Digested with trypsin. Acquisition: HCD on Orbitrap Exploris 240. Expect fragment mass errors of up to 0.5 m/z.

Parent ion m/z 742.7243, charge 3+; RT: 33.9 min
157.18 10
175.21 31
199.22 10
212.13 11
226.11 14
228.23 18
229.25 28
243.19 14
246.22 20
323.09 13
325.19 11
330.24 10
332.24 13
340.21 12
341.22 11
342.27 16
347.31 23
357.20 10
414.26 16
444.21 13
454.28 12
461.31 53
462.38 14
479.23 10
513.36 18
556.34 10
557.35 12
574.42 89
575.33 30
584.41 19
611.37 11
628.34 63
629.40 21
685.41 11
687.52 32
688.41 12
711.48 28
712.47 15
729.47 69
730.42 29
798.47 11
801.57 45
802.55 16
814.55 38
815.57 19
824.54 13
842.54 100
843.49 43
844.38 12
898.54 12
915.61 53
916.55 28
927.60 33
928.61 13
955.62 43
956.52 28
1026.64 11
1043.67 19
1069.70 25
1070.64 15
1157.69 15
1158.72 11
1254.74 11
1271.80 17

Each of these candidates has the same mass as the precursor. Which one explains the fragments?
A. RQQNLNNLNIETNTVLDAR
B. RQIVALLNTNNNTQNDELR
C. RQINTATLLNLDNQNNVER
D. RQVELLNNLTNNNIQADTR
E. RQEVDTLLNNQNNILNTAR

Candidate E. Compare the matched b and y ions: 3 for A, 4 for B, 6 for C, 5 for D and 19 for E.

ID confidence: 99%
What each peak is: 842.54 -> b7, 574.42 -> y5, 729.47 -> b6, 628.34 -> b5, 915.61 -> y8, 461.31 -> y4, 801.57 -> y7, 955.62 -> b8, 843.49 -> b7 iso1, 814.55 -> a7, 927.60 -> a8, 687.52 -> y6, 175.21 -> y1, 575.33 -> y5 iso1, 730.42 -> b6 iso1, 916.55 -> y8 iso1, 956.52 -> b8 iso1, 229.25 -> y2-17, 711.48 -> b6-18, 1069.70 -> b9, 347.31 -> y3, 629.40 -> b5 iso1, 246.22 -> y2, 1043.67 -> y9, 513.36 -> b4, 228.23 -> y2-18, 1271.80 -> y11, 414.26 -> b3, 802.55 -> y7 iso1, 1070.64 -> b9 iso1, 1157.69 -> y10, 462.38 -> y4 iso1, 824.54 -> b7-18, 688.41 -> y6 iso1, 557.35 -> y5-17, 611.37 -> b5-17, 1158.72 -> y10 iso1, 1254.74 -> y11-17, 157.18 -> y1-18, 330.24 -> y3-17